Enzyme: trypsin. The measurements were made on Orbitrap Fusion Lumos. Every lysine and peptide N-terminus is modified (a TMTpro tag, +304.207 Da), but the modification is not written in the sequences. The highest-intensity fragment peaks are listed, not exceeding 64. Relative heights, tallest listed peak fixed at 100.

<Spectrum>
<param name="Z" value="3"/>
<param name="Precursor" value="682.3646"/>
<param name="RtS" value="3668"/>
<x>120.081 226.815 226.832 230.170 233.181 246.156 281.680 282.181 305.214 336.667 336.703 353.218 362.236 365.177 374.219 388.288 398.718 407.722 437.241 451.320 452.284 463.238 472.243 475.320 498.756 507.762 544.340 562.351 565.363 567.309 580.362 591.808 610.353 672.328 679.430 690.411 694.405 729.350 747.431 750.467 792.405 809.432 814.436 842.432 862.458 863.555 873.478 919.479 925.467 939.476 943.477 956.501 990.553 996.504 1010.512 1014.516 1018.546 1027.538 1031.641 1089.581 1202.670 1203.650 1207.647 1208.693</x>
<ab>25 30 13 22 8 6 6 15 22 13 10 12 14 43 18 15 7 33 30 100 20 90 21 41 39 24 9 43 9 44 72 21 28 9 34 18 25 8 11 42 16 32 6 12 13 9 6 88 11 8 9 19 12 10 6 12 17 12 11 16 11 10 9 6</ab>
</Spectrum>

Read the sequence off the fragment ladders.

A precursor at m/z 682.3646 with charge 3+ means a neutral mass of 2044.072 Da.

Series: y; read from: C-terminus; start: water plus a proton (19.018):
y1 451.320: +432.302 = K(+304.21)
y2 580.362: +129.042 = E
y3 694.405: +114.043 = N
y4 809.432: +115.027 = D
y5 956.501: +147.069 = F
y6 1027.538: +71.037 = A
Gap from the last y ion to MH+: 1017.54 = a gap (residues unknown)

b-ion ladder, read starting at the N-terminus, from a single proton (1.007):
b1 362.236: +361.229 = G with the terminal +304.21
b2 475.320: +113.084 = L/I
b3 562.351: +87.031 = S
b4 690.411: +128.060 = Q
b5 747.431: +57.020 = G
b6 862.458: +115.027 = possibly D
b7 919.479: +57.021 = G
b8 1018.546: +99.067 = V
b9 1089.581: +71.035 = A

So far the sequence reads GLSQG<115.027>GVAFDNEK, with masses in place of the unread parts. Each L may be isoleucine.

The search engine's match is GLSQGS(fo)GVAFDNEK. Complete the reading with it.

S(fo) accounts for the 115.027 gap (calc. 115.027).
Its calculated mass is 2044.072 Da, and the precursor gives 2044.072.

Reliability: fairly confident, 90%
Peaks accounted for:
m/z 451.320: y(1)
m/z 580.362: y(2)
m/z 694.405: y(3)
m/z 809.432: y(4)
m/z 956.501: y(5)
m/z 1027.538: y(6)
m/z 842.432: y(13)^2
m/z 362.236: b(1)
m/z 475.320: b(2)
m/z 562.351: b(3)
m/z 690.411: b(4)
m/z 747.431: b(5)
m/z 862.458: b(6)
m/z 919.479: b(7)
m/z 1018.546: b(8)
m/z 1089.581: b(9)
m/z 281.680: y(2)-18^2
m/z 792.405: y(4)-17
m/z 939.476: y(5)-17
m/z 1010.512: y(6)-17
m/z 544.340: b(3)-18
m/z 990.553: a(8)
m/z 120.081: imm(F)
m/z 305.214: tag ion